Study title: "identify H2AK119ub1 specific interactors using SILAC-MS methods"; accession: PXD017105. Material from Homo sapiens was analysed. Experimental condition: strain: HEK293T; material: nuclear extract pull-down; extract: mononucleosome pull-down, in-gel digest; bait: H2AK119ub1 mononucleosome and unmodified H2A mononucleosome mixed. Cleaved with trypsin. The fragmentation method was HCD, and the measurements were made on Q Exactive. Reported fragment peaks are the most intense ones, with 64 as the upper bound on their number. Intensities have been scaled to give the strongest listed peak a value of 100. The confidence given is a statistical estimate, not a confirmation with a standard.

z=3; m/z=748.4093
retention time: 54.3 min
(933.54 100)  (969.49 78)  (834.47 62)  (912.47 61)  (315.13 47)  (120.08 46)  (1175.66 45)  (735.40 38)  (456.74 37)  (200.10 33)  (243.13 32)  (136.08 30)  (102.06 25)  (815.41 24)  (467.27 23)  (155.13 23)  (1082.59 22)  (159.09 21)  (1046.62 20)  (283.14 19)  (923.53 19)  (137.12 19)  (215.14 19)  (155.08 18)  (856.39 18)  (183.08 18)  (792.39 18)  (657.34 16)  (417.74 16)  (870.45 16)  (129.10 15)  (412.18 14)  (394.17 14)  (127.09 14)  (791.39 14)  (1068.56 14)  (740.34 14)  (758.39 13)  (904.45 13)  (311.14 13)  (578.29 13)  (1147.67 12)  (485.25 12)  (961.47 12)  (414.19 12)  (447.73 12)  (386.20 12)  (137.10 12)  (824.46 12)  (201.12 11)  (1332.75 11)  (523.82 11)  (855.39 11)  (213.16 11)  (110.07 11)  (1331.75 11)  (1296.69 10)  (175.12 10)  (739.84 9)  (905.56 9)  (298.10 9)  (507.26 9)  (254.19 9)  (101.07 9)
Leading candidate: AALR(+10.01)PTDVVLEVGPGTGNMTVK(+8.01) (99%)
Mods: a heavy SILAC label on R4 and a heavy SILAC label on K22
Calculated mass: 2242.2110 Da
Explained intensity: 59%
Cleavages seen: 12 of 21
Precursor neutral mass: 2242.206 Da
Residues whose order the peaks leave open: A1-D7, G17-T20
Matched peaks:
ion	m/z
imm E	102.06
internal GP-CO	127.09
y1-H2O+	137.12
internal GP	155.08
y1+	155.13
internal TV	201.12
internal VL	213.16
internal LE-CO	215.14
internal LE	243.13
y2+	254.19
b8++	417.74
y9-H2O++	447.73
y9++	456.74
b9++	467.27
y10++	485.25
b10++	523.82
y6+	657.34
b7+	735.40
y7+	758.39
y8+	815.41
b8+	834.47
y9+	912.47
b9+	933.54
y10+	969.49
b10+	1046.62
y11+	1068.56
a11+	1147.67
b11+	1175.66
b13+	1331.75
b13+ isotope	1332.75